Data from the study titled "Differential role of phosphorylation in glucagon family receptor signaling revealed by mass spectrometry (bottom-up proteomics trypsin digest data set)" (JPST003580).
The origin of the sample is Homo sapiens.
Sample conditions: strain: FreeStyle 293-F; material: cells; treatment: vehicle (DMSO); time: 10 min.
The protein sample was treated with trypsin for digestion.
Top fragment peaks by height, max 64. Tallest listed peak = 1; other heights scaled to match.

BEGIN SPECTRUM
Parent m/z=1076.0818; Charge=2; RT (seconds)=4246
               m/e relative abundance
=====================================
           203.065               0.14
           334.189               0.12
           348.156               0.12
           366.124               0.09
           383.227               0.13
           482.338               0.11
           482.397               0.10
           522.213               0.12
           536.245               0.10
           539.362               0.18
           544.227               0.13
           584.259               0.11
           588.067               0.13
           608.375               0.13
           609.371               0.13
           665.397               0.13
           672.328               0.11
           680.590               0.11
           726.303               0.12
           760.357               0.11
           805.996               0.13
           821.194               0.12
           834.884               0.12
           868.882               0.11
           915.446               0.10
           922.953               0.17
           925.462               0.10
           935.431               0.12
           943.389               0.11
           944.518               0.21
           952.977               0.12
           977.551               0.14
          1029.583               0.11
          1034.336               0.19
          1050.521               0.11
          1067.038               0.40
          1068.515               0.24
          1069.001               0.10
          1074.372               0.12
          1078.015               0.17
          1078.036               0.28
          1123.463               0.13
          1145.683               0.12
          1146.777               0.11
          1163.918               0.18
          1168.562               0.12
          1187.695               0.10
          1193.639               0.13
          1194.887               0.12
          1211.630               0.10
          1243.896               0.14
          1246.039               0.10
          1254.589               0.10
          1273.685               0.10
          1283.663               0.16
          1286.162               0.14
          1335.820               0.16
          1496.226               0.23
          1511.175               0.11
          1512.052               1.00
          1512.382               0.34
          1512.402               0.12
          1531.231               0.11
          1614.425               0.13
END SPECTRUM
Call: (+57.02)-VLVLGSGYISEPVLEYLSR 35%
Ions assigned:
  482.338 b4
  539.362 b5
  608.375 b6-18
  665.397 b7-18